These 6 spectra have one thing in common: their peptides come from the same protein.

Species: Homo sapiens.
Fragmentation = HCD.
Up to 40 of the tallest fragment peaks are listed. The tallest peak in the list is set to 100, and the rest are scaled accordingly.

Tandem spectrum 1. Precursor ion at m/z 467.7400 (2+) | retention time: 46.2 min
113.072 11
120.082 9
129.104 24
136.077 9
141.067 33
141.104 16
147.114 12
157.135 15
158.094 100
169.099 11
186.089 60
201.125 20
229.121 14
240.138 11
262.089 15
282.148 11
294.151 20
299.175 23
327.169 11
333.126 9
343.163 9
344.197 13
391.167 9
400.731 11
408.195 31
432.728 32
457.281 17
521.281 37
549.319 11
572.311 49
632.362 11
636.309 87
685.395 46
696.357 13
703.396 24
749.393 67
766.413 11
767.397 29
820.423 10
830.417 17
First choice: NALDLNM[Oxidation]K
Confidence: firm, 99%
Other possibilities: -
Peak identities: 129.104 = y1-H2O, 147.114 = y1, 158.094 = a2, 186.089 = b2, 201.125 = int(LD-CO), 229.121 = int(LD), 262.089 = int(NM[Oxidation]), 282.148 = b3-NH3, 294.151 = y2, 299.175 = b3, 343.163 = int(DLN), 344.197 = y3-CH4SO, 391.167 = y3-NH3, 408.195 = y3, 457.281 = y4-CH4SO, 521.281 = y4, 572.311 = y5-CH4SO, 636.309 = y5, 685.395 = y6-CH4SO, 749.393 = y6

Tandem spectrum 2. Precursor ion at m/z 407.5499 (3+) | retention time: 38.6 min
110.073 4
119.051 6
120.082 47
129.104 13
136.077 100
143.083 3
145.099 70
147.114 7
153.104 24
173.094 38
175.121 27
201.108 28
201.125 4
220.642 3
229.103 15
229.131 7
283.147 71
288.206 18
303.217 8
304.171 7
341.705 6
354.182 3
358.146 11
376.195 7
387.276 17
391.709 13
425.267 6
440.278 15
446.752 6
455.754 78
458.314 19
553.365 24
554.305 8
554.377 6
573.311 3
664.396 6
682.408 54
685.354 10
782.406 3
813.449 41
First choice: YFPMELHRK
Confidence: firm, 99%
Other possibilities: -
Peak identities: 110.073 = H immonium, 120.082 = F immonium, 129.104 = y1-H2O, 136.077 = Y immonium, 147.114 = y1, 201.108 = int(PM-CO), 220.642 = y3 2+, 229.103 = int(PM), 283.147 = a2, 303.217 = y2, 304.171 = y7 3+, 341.705 = y5 2+, 358.146 = int(PME), 440.278 = y3, 446.752 = y7-H2O 2+, 455.754 = y7 2+, 553.365 = y4, 664.396 = y5-H2O, 682.408 = y5, 813.449 = y6

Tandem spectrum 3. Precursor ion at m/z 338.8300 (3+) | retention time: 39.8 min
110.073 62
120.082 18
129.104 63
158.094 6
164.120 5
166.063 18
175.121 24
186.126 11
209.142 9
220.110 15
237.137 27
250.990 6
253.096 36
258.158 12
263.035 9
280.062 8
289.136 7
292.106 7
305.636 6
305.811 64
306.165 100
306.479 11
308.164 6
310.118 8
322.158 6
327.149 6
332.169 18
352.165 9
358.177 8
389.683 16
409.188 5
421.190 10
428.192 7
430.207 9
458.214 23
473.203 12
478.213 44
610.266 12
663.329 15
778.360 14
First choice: VHDGKGDMR
Confidence: good, 90%
Other possibilities: -
Peak identities: 110.073 = H immonium, 158.094 = y1-NH3, 175.121 = y1, 186.126 = int(GK), 209.142 = a2, 237.137 = b2, 253.096 = int(HD), 289.136 = y2-NH3, 305.811 = y8 3+, 306.165 = y2, 310.118 = int(HDG), 332.169 = y6 2+, 352.165 = b3, 358.177 = int(DGKG), 389.683 = y7 2+, 409.188 = b4, 421.190 = y3, 458.214 = y8 2+, 478.213 = y4, 663.329 = y6, 778.360 = y7

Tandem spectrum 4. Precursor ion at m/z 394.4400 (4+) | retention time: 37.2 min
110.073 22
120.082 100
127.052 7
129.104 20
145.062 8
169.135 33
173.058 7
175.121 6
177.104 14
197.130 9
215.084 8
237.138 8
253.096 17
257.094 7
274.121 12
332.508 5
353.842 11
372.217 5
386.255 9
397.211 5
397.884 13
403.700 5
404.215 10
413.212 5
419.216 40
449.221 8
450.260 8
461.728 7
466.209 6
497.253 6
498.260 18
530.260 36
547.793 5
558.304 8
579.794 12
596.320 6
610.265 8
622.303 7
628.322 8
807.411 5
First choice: DGFPVHDGKGDM[Oxidation]RK
Confidence: good, 90%
Other possibilities: -
Peak identities: 110.073 = H immonium, 120.082 = F immonium, 129.104 = y1-H2O, 145.062 = a2, 169.135 = int(PV-CO), 173.058 = b2, 197.130 = int(PV), 237.138 = int(VH), 253.096 = int(HD), 353.842 = y9 3+, 372.217 = y7-CH4SO 2+, 386.255 = y3-CH4SO, 404.215 = y7 2+, 419.216 = y11 3+, 449.221 = int(PVHD), 461.728 = y8 2+, 498.260 = y9-CH4SO 2+, 530.260 = y9 2+, 547.793 = y10-CH4SO 2+, 558.304 = y5-CH4SO, 579.794 = y10 2+, 596.320 = y11-CH4SO 2+, 622.303 = y5, 628.322 = y11 2+

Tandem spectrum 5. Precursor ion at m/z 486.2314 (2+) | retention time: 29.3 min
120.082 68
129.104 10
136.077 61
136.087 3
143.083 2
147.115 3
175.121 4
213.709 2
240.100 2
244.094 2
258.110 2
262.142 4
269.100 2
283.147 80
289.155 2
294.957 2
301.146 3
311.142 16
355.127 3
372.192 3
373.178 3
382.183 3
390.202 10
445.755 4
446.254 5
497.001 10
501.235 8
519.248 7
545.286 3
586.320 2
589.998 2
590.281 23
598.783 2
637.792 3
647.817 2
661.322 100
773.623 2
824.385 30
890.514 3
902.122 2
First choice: FYAAEQDK
Confidence: firm, 99%
Other possibilities: -
Peak identities: 120.082 = F immonium, 129.104 = y1-H2O, 136.077 = Y immonium, 143.083 = int(AA), 147.115 = y1, 240.100 = int(EQ-H2O), 244.094 = int(QD), 258.110 = int(EQ), 262.142 = y2, 283.147 = a2, 311.142 = b2, 372.192 = y3-H2O, 373.178 = y3-NH3, 382.183 = b3, 390.202 = y3, 501.235 = y4-H2O, 519.248 = y4, 590.281 = y5, 661.322 = y6, 824.385 = y7

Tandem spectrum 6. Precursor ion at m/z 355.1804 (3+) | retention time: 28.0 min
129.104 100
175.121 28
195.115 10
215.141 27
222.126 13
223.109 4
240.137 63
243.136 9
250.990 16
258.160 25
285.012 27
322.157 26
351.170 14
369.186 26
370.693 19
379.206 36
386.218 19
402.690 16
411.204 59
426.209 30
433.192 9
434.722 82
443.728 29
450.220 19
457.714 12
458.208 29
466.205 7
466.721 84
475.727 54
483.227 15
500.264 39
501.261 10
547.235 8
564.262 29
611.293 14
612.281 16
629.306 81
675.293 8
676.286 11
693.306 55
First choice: LEKENQM[Oxidation]R
Confidence: firm, 99%
Other possibilities: -
Peak identities: 175.121 = y1, 215.141 = a2, 243.136 = b2, 258.160 = y2-CH4SO, 322.157 = y2, 379.206 = y6-CH4SO 2+, 386.218 = y3-CH4SO, 402.690 = y6-NH3 2+, 411.204 = y6 2+, 433.192 = y3-NH3, 443.728 = y7-CH4SO 2+, 450.220 = y3, 466.721 = y7-H2O 2+, 475.727 = y7 2+, 500.264 = y4-CH4SO, 547.235 = y4-NH3, 564.262 = y4, 629.306 = y5-CH4SO, 675.293 = y5-H2O, 693.306 = y5

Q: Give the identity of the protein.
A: Heme oxygenase 2 (HMOX2, P30519).

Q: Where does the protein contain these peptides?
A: LEKENQMR (22-29), YFPMELHRK (98-106), NALDLNMK (207-214), DGFPVHDGKGDMRK (251-264), VHDGKGDMR (255-263), FYAAEQDK (267-274).

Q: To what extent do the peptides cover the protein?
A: A total of 47 of 316 residues (15%).